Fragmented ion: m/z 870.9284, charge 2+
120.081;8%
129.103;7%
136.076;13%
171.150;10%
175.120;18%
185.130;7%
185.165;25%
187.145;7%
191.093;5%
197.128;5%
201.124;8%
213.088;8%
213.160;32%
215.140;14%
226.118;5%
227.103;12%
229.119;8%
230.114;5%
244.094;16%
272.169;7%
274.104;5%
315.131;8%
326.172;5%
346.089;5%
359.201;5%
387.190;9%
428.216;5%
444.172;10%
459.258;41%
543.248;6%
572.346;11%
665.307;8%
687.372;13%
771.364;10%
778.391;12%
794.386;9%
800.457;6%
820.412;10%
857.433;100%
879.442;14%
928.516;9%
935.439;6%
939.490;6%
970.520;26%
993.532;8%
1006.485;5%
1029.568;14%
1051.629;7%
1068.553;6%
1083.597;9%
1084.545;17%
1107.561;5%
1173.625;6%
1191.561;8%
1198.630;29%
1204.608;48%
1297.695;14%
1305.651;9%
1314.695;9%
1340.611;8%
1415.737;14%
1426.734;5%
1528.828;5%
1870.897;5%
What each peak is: y(1) at 175.12, y(2) at 272.17, y(3) at 359.20, y(8) at 857.43, y(9) at 970.52, y(10) at 1083.60, y(11) at 1198.63, y(12) at 1297.70, y(13) at 1426.73, b(3) at 244.09, b(4) at 315.13, b(5) at 444.17, b(6) at 543.25, b(8) at 771.36
Potential peptides: {"DAGAEVDLLPC[Carbamidomethyl]GALSPR": "high"}
Modifications: carbamidomethylation on C11; Precursor mass error: -5.2 ppm; Source protein: Uncharacterized protein (SRIMR7_13730, A0ABY3Z0W5); Position in protein: 193-209; Taxon: Streptomyces rimosus; Neutral mass: 1739.842 Da; Residues whose order the peaks leave open: D1-G3, P10-L14

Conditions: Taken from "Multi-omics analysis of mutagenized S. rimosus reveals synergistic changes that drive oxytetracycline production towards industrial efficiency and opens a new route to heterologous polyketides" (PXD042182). The sample comes from Streptomyces rimosus subsp. rimosus. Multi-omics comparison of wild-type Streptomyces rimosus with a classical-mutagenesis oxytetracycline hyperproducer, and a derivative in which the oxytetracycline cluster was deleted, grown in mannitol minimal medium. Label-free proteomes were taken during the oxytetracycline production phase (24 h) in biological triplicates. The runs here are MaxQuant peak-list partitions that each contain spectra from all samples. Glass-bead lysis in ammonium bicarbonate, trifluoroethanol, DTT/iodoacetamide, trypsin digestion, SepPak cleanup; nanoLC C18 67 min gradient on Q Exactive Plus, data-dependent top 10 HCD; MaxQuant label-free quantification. Recorded for this sample: material: cells. Proteolysis: trypsin. Multiply charged fragments may be listed at their singly charged m/z, since the data were charge-deconvoluted.